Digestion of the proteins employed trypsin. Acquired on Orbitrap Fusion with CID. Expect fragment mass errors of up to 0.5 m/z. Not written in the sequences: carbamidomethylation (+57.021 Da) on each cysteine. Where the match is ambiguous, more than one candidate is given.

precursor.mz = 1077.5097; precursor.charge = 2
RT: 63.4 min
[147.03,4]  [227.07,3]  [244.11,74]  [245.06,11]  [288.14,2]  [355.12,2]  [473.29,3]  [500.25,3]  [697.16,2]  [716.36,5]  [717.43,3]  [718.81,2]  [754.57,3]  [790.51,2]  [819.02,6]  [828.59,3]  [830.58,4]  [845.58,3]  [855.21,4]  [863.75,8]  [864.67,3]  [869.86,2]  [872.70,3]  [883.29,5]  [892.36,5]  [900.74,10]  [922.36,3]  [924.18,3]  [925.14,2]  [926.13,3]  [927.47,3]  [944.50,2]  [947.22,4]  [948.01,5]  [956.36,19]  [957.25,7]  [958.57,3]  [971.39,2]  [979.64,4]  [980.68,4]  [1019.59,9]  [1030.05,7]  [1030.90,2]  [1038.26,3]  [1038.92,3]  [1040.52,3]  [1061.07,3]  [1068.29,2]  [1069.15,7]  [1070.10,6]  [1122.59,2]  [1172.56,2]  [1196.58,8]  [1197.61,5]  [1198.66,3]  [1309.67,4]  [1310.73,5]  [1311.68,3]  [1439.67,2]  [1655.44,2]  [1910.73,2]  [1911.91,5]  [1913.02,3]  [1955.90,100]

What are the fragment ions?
{"147.03": "y1", "227.07": "y2-NH3", "244.11": "y2", "355.12": "y3-NH3", "500.25": "y5", "716.36": "y7", "717.43": "y7 13C", "863.75": "b16^2+", "956.36": "b18^2+", "958.57": "y9", "1196.58": "b11", "1197.61": "b11 13C", "1309.67": "b12", "1910.73": "b18"}

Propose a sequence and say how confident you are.
1. VM(+15.99)SNLVEHNGVLESEAGQPQ (95%)

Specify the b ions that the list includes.
b11, b12, b16 and b18.